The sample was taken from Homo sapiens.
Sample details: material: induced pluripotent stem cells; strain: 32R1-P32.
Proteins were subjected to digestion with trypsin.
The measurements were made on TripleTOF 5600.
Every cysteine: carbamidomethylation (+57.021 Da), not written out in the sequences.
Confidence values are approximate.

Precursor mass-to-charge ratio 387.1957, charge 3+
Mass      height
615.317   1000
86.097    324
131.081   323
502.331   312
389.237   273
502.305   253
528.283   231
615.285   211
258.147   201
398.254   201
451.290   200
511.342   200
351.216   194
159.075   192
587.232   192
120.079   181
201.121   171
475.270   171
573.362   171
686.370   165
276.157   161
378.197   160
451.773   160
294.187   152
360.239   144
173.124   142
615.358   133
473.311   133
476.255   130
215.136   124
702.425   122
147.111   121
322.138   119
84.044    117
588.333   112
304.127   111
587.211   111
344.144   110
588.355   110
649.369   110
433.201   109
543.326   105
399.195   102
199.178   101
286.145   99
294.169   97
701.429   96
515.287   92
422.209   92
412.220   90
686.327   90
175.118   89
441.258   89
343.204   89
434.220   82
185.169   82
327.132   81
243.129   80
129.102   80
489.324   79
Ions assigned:
147.111 → y1 +K
276.157 → y2 +E
389.237 → y3 +I
502.331 → y4 +L
573.362 → y5 +A
344.144 → b3 +LDD
587.232 → b5 +NE
129.102 → y1-H2O
258.147 → y2-H2O
201.121 → a2
84.044 → immonium E-H2O
86.097 → immonium L/I
Shortlist:
- LDDNEALIEK, probability 0.90
PTMs: none
Calculated mass: 1158.5768 Da
Error: -10.0 ppm
Share of listed intensity explained: 23%
Cleavages seen: 6 of 9
Protein match: Signal recognition particle subunit SRP54 (SRP54, P61011)
Species: Homo sapiens
Stretches of unproven order: L1-D3, N4-E5